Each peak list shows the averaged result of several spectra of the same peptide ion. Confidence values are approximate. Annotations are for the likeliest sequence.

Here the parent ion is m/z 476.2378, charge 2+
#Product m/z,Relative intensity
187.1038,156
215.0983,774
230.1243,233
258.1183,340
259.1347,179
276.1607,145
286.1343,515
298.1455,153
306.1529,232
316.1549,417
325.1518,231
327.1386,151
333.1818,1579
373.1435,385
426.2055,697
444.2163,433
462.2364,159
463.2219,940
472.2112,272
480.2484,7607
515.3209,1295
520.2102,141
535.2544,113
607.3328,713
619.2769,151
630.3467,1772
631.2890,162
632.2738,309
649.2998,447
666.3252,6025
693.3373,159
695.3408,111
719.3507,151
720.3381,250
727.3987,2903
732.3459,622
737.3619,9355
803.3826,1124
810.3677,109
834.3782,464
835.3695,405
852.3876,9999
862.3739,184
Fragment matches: 276.1607 y2 | 333.1818 y3 | 480.2484 y4 | 666.3252 y5 | 737.3619 y6 | 852.3876 y7 | 215.0983 b2 | 286.1343 b3 | 472.2112 b4 | 619.2769 b5 | 259.1347 y2-NH3 | 316.1549 y3-NH3 | 462.2364 y4-H2O | 463.2219 y4-NH3 | 649.2998 y5-NH3 | 325.1518 y5-NH3^2 | 719.3507 y6-H2O | 720.3381 y6-NH3 | 834.3782 y7-H2O | 835.3695 y7-NH3 | 187.1038 a2 | 444.2163 a4 | 230.1243 internal AW-CO | 258.1183 internal AW | 373.1435 internal DAW | 520.2102 internal DAWF
Peptide: VDAWFGTR, confident, 99%
Formula: C44H62N12O12 | Share of listed intensity explained: 79% | Bonds covered: 6 of 7

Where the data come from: The origin of the sample is Zea mays. Fragmentation = CID.